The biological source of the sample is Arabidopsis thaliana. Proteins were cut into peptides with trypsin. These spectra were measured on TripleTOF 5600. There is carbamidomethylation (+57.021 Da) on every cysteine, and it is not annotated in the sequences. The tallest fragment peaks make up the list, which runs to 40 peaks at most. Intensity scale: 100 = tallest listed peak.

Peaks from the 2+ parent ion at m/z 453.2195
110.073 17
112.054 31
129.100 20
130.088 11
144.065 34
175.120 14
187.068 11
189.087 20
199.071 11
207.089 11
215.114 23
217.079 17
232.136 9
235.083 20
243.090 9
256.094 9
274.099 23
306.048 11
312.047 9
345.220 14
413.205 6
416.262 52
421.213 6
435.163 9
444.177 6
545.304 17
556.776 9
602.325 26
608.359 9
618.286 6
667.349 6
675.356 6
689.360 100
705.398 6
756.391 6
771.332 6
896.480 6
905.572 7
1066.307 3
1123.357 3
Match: DTSGEALGR
Confidence: 99%
Modifications: none; Formula: C35H60N12O16; Monoisotopic mass: 904.4250 Da; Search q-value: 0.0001; Residues the ladder does not order: D1-T2
Fragment annotation: 175.12: y1+, 232.14: y2+, 345.22: y3+, 416.26: y4+, 545.30: y5+, 602.33: y6+, 689.36: y7+, 217.08: b2+, 215.11: y2-NH3+, 199.07: b2-H2O+, 189.09: a2+